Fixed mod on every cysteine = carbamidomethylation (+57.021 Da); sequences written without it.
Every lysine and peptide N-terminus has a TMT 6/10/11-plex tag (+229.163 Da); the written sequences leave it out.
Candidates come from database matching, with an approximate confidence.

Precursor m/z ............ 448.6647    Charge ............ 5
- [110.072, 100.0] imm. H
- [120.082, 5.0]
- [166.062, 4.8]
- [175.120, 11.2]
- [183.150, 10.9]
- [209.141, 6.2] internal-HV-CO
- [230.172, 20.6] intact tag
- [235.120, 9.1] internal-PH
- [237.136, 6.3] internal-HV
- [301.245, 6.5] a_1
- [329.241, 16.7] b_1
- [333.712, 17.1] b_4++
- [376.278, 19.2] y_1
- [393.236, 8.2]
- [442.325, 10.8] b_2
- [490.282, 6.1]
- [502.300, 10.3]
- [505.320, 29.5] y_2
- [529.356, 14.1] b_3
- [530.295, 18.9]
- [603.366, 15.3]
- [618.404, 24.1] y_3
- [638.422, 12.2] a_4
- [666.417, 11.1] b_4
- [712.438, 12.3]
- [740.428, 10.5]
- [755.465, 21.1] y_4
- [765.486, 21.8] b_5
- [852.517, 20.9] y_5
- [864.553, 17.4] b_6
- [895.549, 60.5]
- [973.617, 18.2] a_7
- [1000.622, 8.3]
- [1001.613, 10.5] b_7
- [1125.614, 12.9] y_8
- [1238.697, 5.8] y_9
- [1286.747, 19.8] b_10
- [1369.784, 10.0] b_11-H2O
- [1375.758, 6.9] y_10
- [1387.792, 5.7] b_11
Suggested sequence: VISHVVHLGDTPHLEK (prob. 99%)
Chemical formula: C96[13C]8H169N25[15N]2O27
Monoisotopic mass: 2238.2890 Da
Precursor mass error: -0.9 ppm
Intensity explained: 72%
Backbone bonds with an ion: 14 of 15
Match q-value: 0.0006
Precursor neutral mass: 2238.287 Da

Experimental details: Species of origin: Cupriavidus necator H16. Recorded for this sample: strain: H16; material: cells. Proteins were cut into peptides with trypsin. Source instrument: Q Exactive. Multiply charged fragments may be listed at their singly charged m/z, since the data were charge-deconvoluted.